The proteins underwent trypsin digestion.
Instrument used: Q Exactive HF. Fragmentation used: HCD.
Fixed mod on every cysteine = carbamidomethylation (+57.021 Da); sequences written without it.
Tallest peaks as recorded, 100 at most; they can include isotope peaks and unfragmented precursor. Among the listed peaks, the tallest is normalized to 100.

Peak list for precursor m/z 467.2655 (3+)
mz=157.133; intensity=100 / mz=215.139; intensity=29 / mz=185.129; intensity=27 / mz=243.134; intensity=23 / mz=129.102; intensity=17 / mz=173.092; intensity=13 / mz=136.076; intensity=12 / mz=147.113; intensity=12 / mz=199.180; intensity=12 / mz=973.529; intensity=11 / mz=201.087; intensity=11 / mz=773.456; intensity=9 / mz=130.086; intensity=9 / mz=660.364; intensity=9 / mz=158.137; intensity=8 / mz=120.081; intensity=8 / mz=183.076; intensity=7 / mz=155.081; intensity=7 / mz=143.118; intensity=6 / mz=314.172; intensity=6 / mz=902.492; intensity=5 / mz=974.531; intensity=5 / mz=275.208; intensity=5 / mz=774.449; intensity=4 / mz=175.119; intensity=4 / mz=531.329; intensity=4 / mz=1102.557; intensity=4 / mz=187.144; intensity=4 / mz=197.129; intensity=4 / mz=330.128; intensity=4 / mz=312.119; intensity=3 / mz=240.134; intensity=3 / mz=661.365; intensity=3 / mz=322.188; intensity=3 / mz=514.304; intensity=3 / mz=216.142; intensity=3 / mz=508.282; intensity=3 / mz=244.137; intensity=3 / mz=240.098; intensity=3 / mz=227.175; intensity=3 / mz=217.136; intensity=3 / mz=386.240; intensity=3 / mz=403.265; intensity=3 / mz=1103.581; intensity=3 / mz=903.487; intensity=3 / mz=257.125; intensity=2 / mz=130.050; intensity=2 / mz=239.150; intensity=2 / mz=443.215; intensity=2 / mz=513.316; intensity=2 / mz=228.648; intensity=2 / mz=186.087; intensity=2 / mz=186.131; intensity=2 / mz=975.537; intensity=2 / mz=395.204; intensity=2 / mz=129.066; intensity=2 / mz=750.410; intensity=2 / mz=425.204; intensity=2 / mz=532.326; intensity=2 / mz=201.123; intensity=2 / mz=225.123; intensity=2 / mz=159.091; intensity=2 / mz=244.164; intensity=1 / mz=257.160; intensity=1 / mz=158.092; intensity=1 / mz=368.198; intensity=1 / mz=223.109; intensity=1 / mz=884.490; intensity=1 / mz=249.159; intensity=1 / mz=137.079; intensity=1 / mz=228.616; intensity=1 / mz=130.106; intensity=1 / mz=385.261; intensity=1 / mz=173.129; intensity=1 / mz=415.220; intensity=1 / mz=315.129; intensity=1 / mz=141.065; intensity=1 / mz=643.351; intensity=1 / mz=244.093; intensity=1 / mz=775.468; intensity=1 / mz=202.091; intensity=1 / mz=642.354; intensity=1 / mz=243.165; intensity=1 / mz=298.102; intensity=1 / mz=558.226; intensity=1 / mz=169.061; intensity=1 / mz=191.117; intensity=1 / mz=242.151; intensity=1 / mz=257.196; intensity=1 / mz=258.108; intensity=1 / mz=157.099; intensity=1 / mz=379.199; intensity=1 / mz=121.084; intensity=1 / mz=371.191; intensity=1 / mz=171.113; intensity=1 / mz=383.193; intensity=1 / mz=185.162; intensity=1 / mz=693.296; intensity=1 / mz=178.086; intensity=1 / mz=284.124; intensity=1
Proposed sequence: ALIEAELEQQKK (prob. 99%)
Modified residues: none
Elemental formula: C61H106N16O21
Theoretical neutral mass: 1398.7718 Da
Precursor mass error: +2.0 ppm
Backbone bonds with an ion: 10 of 11
Neutral mass: 1398.775 Da
Order taken from the database: A1-L2
Peaks accounted for:
157.133 → a2
215.139 → int IE-28
185.129 → b2
243.134 → int IE
129.102 → y1-18
173.092 → int EA-28
147.113 → y1
199.180 → int LI-28
973.529 → y8
201.087 → int EA
773.456 → y6
130.086 → y1-17
660.364 → y5
158.137 → a2 M+1
183.076 → int EA-18
314.172 → int IEA
902.492 → y7
974.531 → y8 M+1
275.208 → y2
531.329 → y4
1102.557 → y9
330.128 → int EAE
312.119 → int EAE-18
661.365 → y5 M+1
514.304 → y4-17
216.142 → int IE-28 M+1
244.137 → int IE M+1
240.098 → int EQ-18
227.175 → int LI
386.240 → y3-17
403.265 → y3
257.125 → int QQ
443.215 → int IEAE
513.316 → y4-18
186.131 → b2 M+1
975.537 → y8 M+2
225.123 → int IE-18
257.160 → int QK
368.198 → y9^3+
884.490 → y7-18
130.106 → y1-18 M+1
643.351 → y5-17
202.091 → int EA M+1
642.354 → y5-18
257.196 → y2-18
258.108 → int EQ
371.191 → int LEQ